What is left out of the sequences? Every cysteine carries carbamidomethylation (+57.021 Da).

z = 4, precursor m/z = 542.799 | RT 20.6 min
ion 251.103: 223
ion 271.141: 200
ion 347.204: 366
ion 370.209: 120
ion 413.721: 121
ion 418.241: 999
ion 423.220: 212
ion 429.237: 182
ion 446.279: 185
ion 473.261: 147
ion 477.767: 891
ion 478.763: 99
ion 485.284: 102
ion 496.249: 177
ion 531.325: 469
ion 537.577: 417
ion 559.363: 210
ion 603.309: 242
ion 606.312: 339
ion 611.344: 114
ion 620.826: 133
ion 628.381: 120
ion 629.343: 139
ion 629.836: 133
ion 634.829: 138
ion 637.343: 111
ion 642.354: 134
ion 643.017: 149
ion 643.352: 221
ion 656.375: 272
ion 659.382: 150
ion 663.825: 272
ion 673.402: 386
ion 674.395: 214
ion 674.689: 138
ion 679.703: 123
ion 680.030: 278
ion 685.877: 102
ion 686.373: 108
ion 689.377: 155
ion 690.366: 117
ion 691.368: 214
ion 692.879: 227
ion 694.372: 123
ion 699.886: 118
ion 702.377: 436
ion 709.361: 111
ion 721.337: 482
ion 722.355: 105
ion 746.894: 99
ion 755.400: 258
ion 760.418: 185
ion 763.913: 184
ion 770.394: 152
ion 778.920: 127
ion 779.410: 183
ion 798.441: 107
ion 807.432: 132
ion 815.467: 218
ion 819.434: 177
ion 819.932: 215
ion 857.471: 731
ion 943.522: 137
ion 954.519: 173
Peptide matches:
1. LQIEKDALARNEQQLATAR | 0.99
Mods: none
Calculated monoisotopic mass: 2167.1709 Da
Share of listed intensity explained: 31%
Bond coverage: 9 of 18
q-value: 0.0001
Protein's organism: Myxococcus xanthus
Precursor neutral mass: 2167.167 Da
Order not fixed by the main ion series: L1-Q2, I3-K5, D6-A7, A9-E12, T17-R19
Assignments:
ion 251.103: 223 ?
ion 271.141: 200 ?
ion 347.204: 366 y3
ion 370.209: 120 internal-QQL
ion 413.721: 121 ?
ion 418.241: 999 y4
ion 423.220: 212 ?
ion 429.237: 182 ?
ion 446.279: 185 ?
ion 473.261: 147 ?
ion 477.767: 891 ?
ion 478.763: 99 ?
ion 485.284: 102 ?
ion 496.249: 177 ?
ion 531.325: 469 y5
ion 537.577: 417 ?
ion 559.363: 210 ?
ion 603.309: 242 ?
ion 606.312: 339 ?
ion 611.344: 114 ?
ion 620.826: 133 y11-NH3^2+
ion 628.381: 120 ?
ion 629.343: 139 y11^2+
ion 629.836: 133 ?
ion 634.829: 138 ?
ion 637.343: 111 ?
ion 642.354: 134 y6-NH3
ion 643.017: 149 y17^3+
ion 643.352: 221 y17^3+ 13C
ion 656.375: 272 ?
ion 659.382: 150 y6
ion 663.825: 272 ?
ion 673.402: 386 ?
ion 674.395: 214 ?
ion 674.689: 138 ?
ion 679.703: 123 ?
ion 680.030: 278 ?
ion 685.877: 102 y12^2+
ion 686.373: 108 y12^2+ 13C
ion 689.377: 155 ?
ion 690.366: 117 ?
ion 691.368: 214 b12^2+
ion 692.879: 227 ?
ion 694.372: 123 ?
ion 699.886: 118 ?
ion 702.377: 436 ?
ion 709.361: 111 ?
ion 721.337: 482 ?
ion 722.355: 105 ?
ion 746.894: 99 b13-NH3^2+
ion 755.400: 258 b13^2+
ion 760.418: 185 ?
ion 763.913: 184 ?
ion 770.394: 152 y14-NH3^2+
ion 778.920: 127 y14^2+
ion 779.410: 183 ?
ion 798.441: 107 b7
ion 807.432: 132 ?
ion 815.467: 218 ?
ion 819.434: 177 b14^2+
ion 819.932: 215 b14^2+ 13C
ion 857.471: 731 ?
ion 943.522: 137 ?
ion 954.519: 173 ?
Another precursor seems to contribute: KAVFLNPPASQVEVK [z=3] - 446.279 -> b4; 559.363 -> b5; 673.402 -> b6; 760.418 -> y7; 857.471 -> y8; 954.519 -> y9

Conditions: The sample was taken from Myxococcus xanthus. Sample conditions: material: cells; treatment: biotin 100 µM and cephalexin 35 µg/ml; time: 4 h; medium: 1% CTT liquid medium; extract: streptavidin enrichment of biotinylated proteins, on-bead tryptic digest. Proteins were digested with trypsin. Data were collected with HCD fragmentation on Orbitrap Exploris 480.